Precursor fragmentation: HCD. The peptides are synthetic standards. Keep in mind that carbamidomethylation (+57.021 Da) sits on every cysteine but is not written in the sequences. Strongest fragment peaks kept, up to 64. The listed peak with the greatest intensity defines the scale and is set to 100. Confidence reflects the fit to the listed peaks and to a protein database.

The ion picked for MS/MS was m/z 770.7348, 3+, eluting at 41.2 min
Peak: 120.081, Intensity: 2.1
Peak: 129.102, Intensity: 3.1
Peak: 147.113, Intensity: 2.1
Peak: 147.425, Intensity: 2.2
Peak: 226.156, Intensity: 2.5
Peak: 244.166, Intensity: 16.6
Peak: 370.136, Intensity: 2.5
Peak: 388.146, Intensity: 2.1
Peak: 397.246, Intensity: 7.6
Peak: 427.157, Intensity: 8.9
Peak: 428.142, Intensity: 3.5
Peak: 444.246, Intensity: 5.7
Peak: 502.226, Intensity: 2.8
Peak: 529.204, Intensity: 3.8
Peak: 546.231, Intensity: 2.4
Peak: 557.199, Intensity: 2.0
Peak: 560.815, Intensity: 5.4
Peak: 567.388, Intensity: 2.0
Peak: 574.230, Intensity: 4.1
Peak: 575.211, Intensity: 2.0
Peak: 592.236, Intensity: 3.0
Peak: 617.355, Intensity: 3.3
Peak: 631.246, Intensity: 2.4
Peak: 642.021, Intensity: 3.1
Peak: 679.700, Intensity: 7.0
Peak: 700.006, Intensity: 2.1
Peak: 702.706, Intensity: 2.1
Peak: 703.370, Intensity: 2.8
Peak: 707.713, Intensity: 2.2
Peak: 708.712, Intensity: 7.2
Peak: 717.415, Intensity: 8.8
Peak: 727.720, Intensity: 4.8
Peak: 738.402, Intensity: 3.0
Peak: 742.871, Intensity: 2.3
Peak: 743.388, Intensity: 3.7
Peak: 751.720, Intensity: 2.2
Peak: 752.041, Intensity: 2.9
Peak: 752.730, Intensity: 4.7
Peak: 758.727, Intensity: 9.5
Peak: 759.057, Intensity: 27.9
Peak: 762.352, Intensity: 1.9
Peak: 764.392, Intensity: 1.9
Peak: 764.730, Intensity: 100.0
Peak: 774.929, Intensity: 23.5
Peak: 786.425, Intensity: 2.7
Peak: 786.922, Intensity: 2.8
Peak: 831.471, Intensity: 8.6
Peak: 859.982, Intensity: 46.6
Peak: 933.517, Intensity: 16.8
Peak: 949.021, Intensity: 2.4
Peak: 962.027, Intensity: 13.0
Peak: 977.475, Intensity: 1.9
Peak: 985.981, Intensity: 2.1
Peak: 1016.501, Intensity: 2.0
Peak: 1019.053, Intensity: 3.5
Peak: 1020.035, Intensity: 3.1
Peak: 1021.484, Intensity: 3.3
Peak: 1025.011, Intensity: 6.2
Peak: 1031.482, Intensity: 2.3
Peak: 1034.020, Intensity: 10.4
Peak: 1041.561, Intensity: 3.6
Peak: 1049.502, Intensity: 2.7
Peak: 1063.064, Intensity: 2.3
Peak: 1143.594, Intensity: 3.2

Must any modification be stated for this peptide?
Negative.

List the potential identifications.
EGSNGFGIDSILSHRAGSPALPK (confidence 0.99)

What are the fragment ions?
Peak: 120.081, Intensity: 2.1 [imm(F)]
Peak: 129.102, Intensity: 3.1 [y(1)-H2O]
Peak: 147.113, Intensity: 2.1 [y(1)]
Peak: 147.425, Intensity: 2.2 [?]
Peak: 226.156, Intensity: 2.5 [y(2)-H2O]
Peak: 244.166, Intensity: 16.6 [y(2)]
Peak: 370.136, Intensity: 2.5 [b(4)-H2O]
Peak: 388.146, Intensity: 2.1 [b(4)]
Peak: 397.246, Intensity: 7.6 [?]
Peak: 427.157, Intensity: 8.9 [b(5)-H2O]
Peak: 428.142, Intensity: 3.5 [b(5)-NH3]
Peak: 444.246, Intensity: 5.7 [?]
Peak: 502.226, Intensity: 2.8 [?]
Peak: 529.204, Intensity: 3.8 [?]
Peak: 546.231, Intensity: 2.4 [?]
Peak: 557.199, Intensity: 2.0 [?]
Peak: 560.815, Intensity: 5.4 [y(11)++]
Peak: 567.388, Intensity: 2.0 [?]
Peak: 574.230, Intensity: 4.1 [b(6)-H2O]
Peak: 575.211, Intensity: 2.0 [b(6)-NH3]
Peak: 592.236, Intensity: 3.0 [b(6)]
Peak: 617.355, Intensity: 3.3 [y(12)++]
Peak: 631.246, Intensity: 2.4 [b(7)-H2O]
Peak: 642.021, Intensity: 3.1 [?]
Peak: 679.700, Intensity: 7.0 [y(20)+++]
Peak: 700.006, Intensity: 2.1 [?]
Peak: 702.706, Intensity: 2.1 [?]
Peak: 703.370, Intensity: 2.8 [?]
Peak: 707.713, Intensity: 2.2 [?]
Peak: 708.712, Intensity: 7.2 [y(21)+++]
Peak: 717.415, Intensity: 8.8 [y(14)++]
Peak: 727.720, Intensity: 4.8 [y(22)+++]
Peak: 738.402, Intensity: 3.0 [?]
Peak: 742.871, Intensity: 2.3 [?]
Peak: 743.388, Intensity: 3.7 [?]
Peak: 751.720, Intensity: 2.2 [?]
Peak: 752.041, Intensity: 2.9 [?]
Peak: 752.730, Intensity: 4.7 [?]
Peak: 758.727, Intensity: 9.5 [?]
Peak: 759.057, Intensity: 27.9 [?]
Peak: 762.352, Intensity: 1.9 [?]
Peak: 764.392, Intensity: 1.9 [?]
Peak: 764.730, Intensity: 100.0 [prec-H2O+++]
Peak: 774.929, Intensity: 23.5 [y(15)++]
Peak: 786.425, Intensity: 2.7 [?]
Peak: 786.922, Intensity: 2.8 [?]
Peak: 831.471, Intensity: 8.6 [y(16)++]
Peak: 859.982, Intensity: 46.6 [y(17)++]
Peak: 933.517, Intensity: 16.8 [y(18)++]
Peak: 949.021, Intensity: 2.4 [?]
Peak: 962.027, Intensity: 13.0 [y(19)++]
Peak: 977.475, Intensity: 1.9 [b(20)++]
Peak: 985.981, Intensity: 2.1 [?]
Peak: 1016.501, Intensity: 2.0 [?]
Peak: 1019.053, Intensity: 3.5 [y(20)++]
Peak: 1020.035, Intensity: 3.1 [?]
Peak: 1021.484, Intensity: 3.3 [?]
Peak: 1025.011, Intensity: 6.2 [b(21)-H2O++]
Peak: 1031.482, Intensity: 2.3 [?]
Peak: 1034.020, Intensity: 10.4 [b(21)++]
Peak: 1041.561, Intensity: 3.6 [?]
Peak: 1049.502, Intensity: 2.7 [?]
Peak: 1063.064, Intensity: 2.3 [?]
Peak: 1143.594, Intensity: 3.2 [?]